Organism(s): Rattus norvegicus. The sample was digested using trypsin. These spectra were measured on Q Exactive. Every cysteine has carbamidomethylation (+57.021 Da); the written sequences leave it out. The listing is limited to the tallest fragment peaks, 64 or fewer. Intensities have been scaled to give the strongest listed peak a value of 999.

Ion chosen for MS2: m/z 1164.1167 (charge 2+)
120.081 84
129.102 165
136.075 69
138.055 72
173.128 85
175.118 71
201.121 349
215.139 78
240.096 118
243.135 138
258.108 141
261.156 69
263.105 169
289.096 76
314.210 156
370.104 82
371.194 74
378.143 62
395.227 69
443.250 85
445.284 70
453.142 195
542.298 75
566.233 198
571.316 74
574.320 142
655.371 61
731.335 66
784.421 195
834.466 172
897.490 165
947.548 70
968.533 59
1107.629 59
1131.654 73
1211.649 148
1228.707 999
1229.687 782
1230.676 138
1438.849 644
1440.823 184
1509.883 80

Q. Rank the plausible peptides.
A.
1. SLIEQCSAPLPPSIFLELANK (confidence 99%)

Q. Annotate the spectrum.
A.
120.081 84 imm(F)
129.102 165 y1-H2O
136.075 69 none
138.055 72 none
173.128 85 a2
175.118 71 none
201.121 349 b2
215.139 78 internal IE-CO
240.096 118 none
243.135 138 internal IE
258.108 141 internal EQ
261.156 69 y2
263.105 169 none
289.096 76 internal QC
314.210 156 b3
370.104 82 none
371.194 74 internal IEQ
378.143 62 none
395.227 69 internal LPPS
443.250 85 b4
445.284 70 y4
453.142 195 none
542.298 75 internal PPSIF
566.233 198 none
571.316 74 b5
574.320 142 y5
655.371 61 none
731.335 66 b6
784.421 195 none
834.466 172 y7
897.490 165 none
947.548 70 y8
968.533 59 none
1107.629 59 none
1131.654 73 y10
1211.649 148 y11-NH3
1228.707 999 y11
1229.687 782 none
1230.676 138 none
1438.849 644 y13
1440.823 184 none
1509.883 80 y14

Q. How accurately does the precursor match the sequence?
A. Calc. m/z 1164.1194, error -2.3 ppm.

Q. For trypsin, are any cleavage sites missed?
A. No.

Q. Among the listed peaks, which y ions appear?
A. y2, y4, y5, y7, y8, y10, y11, y13 and y14.